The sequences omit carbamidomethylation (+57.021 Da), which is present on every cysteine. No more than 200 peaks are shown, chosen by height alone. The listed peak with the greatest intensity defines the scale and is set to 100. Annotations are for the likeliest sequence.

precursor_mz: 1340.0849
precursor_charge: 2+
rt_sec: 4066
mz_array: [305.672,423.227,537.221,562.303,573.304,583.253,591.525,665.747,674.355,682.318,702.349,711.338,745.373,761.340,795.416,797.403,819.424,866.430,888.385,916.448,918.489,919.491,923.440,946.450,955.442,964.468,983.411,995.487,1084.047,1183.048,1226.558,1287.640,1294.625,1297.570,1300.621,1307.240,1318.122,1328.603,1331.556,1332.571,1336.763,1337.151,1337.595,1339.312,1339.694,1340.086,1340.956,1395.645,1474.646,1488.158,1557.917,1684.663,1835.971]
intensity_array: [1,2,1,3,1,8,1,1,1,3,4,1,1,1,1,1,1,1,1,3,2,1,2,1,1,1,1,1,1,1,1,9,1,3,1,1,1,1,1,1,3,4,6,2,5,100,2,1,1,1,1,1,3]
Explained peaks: 423.23 [y3 +FEK], 583.25 [y4 +C], 682.32 [y5 +V], 795.42 [y6 +L], 866.43 [y7 +A], 995.49 [y8 +E], 1395.65 [y12], 573.30 [b6], 702.35 [b7 +E], 1684.66 [b16], 674.36 [a7], 1331.56 [precursor-NH3²⁺], 1340.09 [precursor²⁺]
First choice: AMASLVEGYCDSGDLDEALVCFEK (probable, 90%)
Mods: only the fixed ones
Formula: C113H175N27O42S3
Calculated mass: 2678.1550 Da
Intensity explained: 62%
Bond coverage: 9 of 23
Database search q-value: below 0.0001
Measured neutral mass: 2678.155 Da

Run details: The sample was obtained from Arabidopsis thaliana. Digestion protease: trypsin. The spectra were recorded on maXis.